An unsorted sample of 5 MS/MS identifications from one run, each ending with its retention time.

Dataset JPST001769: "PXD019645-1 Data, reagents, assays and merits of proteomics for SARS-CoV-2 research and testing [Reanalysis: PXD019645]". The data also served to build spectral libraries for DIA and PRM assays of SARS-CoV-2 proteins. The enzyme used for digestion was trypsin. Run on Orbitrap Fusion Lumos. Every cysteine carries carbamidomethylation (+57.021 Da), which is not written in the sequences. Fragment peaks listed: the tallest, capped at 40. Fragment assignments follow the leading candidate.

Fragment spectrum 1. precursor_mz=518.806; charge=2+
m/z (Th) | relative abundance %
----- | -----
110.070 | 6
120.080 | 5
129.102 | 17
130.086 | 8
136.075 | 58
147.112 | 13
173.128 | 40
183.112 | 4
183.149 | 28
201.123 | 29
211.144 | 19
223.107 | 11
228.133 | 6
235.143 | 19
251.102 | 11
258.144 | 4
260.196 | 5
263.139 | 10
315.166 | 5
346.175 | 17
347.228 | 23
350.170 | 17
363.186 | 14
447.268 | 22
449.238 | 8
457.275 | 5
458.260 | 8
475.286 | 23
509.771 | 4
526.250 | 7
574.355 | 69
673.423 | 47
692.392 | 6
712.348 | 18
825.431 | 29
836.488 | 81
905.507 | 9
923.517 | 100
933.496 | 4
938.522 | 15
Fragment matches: 147.11 (y1) | 260.20 (y2) | 347.23 (y3) | 475.29 (y4) | 574.36 (y5) | 673.42 (y6) | 836.49 (y7) | 923.52 (y8) | 201.12 (b2) | 129.10 (y1-H2O) | 130.09 (y1-NH3) | 457.28 (y4-H2O) | 458.26 (y4-NH3) | 905.51 (y8-H2O) | 183.11 (b2-H2O) | 346.18 (b3-H2O) | 173.13 (a2) | 223.11 (int SY-CO) | 228.13 (int VQ) | 235.14 (int YV-CO) | 251.10 (int SY) | 263.14 (int YV) | 315.17 (int VQS) | 350.17 (int SYV) | 449.24 (int SYVV) | 136.08 (immonium Y)
Possible sequences:
#1 ISYVVQSLK 0.99
Elution time: 8.6 minutes

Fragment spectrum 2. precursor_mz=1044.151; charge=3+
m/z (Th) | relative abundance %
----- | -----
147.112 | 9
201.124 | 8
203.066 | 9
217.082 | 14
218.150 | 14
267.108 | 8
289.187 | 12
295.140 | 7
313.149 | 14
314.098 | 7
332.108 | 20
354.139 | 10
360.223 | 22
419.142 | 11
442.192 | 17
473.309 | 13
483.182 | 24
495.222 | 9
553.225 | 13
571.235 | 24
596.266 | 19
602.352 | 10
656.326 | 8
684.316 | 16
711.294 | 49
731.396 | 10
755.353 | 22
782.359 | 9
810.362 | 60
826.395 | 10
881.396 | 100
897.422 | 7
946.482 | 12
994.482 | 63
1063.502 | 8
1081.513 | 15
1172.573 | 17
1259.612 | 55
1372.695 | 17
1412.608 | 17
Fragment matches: 147.11 (y1) | 218.15 (y2) | 289.19 (y3) | 360.22 (y4) | 473.31 (y5) | 602.35 (y6) | 731.40 (y7) | 946.48 (y9) | 1172.57 (y11) | 1259.61 (y12) | 1372.70 (y13) | 217.08 (b2) | 354.14 (b3) | 483.18 (b4) | 596.27 (b5) | 711.29 (b6) | 810.36 (b7) | 881.40 (b8) | 994.48 (b9) | 1081.51 (b10) | 1412.61 (b13) | 201.12 (y2-NH3) | 1063.50 (b10-H2O) | 203.07 (int DS) | 267.11 (int EH) | 295.14 (int PSQ-H2O) | 313.15 (int PSQ) | 314.10 (int SED-H2O) | 332.11 (int SED) | 419.14 (int SEDS) | 442.19 (int EPSQ) | 495.22 (int HELD) | 571.24 (int PSQEE) | 684.32 (int PSQEEL)
Possible sequences:
#1 SEHELDVALSEDSCSVLSEPSQEELAAAK 0.99
Elution time: 12.1 minutes

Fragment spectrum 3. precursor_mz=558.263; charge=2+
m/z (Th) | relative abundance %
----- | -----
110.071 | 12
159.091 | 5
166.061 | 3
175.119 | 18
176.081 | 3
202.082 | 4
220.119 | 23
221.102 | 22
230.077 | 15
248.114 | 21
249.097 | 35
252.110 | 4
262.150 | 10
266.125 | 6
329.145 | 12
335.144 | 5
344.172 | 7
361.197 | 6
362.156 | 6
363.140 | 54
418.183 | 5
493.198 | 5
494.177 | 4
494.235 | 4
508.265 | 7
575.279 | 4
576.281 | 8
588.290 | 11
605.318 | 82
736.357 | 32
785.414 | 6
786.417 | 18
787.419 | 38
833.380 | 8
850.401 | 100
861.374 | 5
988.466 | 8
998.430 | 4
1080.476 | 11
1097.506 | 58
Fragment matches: 175.12 (y1) | 361.20 (y2) | 508.27 (y3) | 605.32 (y4) | 736.36 (y5) | 850.40 (y6) | 494.24 (y7^2) | 266.13 (b2) | 344.17 (y2-NH3) | 588.29 (y4-NH3) | 833.38 (y6-NH3) | 248.11 (b2-H2O) | 249.10 (b2-NH3) | 362.16 (b3-H2O) | 363.14 (b3-NH3) | 493.20 (b4-H2O) | 494.18 (b4-NH3) | 252.11 (int HN) | 110.07 (immonium H) | 159.09 (immonium W)
Possible sequences:
#1 QHNMPFWR 0.99
Elution time: 7.3 minutes

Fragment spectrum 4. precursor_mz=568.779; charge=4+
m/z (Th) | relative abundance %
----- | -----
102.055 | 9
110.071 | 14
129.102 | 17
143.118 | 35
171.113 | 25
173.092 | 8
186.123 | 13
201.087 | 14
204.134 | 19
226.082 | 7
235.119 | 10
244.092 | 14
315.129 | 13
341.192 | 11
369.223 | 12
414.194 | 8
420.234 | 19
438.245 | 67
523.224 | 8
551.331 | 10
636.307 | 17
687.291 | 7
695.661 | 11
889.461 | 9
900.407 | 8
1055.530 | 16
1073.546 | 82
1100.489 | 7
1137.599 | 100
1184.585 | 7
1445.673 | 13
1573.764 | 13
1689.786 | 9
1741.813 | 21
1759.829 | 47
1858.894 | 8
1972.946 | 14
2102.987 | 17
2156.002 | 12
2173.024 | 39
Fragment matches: 204.13 (y2) | 341.19 (y3) | 438.25 (y4) | 551.33 (y5) | 889.46 (y8) | 1073.55 (y10) | 1445.67 (y13) | 1573.76 (y14) | 1759.83 (y16) | 1858.89 (y17) | 1972.95 (y18) | 2173.02 (y20) | 171.11 (b2) | 414.19 (b4) | 129.10 (y1-H2O) | 186.12 (y2-H2O) | 420.23 (y4-H2O) | 1055.53 (y10-H2O) | 1184.59 (y11-H2O) | 1741.81 (y16-H2O) | 2156.00 (y20-NH3) | 143.12 (a2) | 173.09 (int AE-CO) | 201.09 (int AE) | 226.08 (int EN-H2O) | 235.12 (int PH) | 244.09 (int EN) | 315.13 (int AEN) | 523.22 (int PSSNH) | 636.31 (int PSSNHI) | 102.06 (immonium E) | 110.07 (immonium H)
Possible sequences:
#1 VAENVADKNEEPSSNHIPHGK 0.99
Elution time: 3.7 minutes

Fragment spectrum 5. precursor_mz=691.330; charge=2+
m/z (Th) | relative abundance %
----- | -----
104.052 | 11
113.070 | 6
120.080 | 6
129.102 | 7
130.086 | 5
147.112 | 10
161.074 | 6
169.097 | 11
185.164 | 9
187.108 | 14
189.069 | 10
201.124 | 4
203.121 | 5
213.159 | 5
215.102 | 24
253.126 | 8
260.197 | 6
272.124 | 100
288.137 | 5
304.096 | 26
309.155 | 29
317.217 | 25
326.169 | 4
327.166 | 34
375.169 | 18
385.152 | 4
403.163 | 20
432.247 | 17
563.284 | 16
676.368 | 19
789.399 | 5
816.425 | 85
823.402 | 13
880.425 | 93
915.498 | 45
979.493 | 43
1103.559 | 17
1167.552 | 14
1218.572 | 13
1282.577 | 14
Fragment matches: 147.11 (y1) | 260.20 (y2) | 317.22 (y3) | 432.25 (y4) | 563.28 (y5) | 676.37 (y6) | 823.40 (y7) | 880.43 (y8) | 979.49 (y9) | 1167.55 (y11) | 1282.58 (y12) | 215.10 (b2) | 272.12 (b3) | 403.16 (b4) | 129.10 (y1-H2O) | 130.09 (y1-NH3) | 816.43 (y8-CH4SO) | 915.50 (y9-CH4SO) | 1103.56 (y11-CH4SO) | 385.15 (b4-H2O) | 187.11 (a2) | 375.17 (a4) | 161.07 (int GM-CO) | 189.07 (int GM) | 288.14 (int GMV) | 304.10 (int DGM) | 104.05 (immonium M)
Possible sequences:
#1 VDGMVGM(+15.99)LMDGLK 0.99
Elution time: 13.6 minutes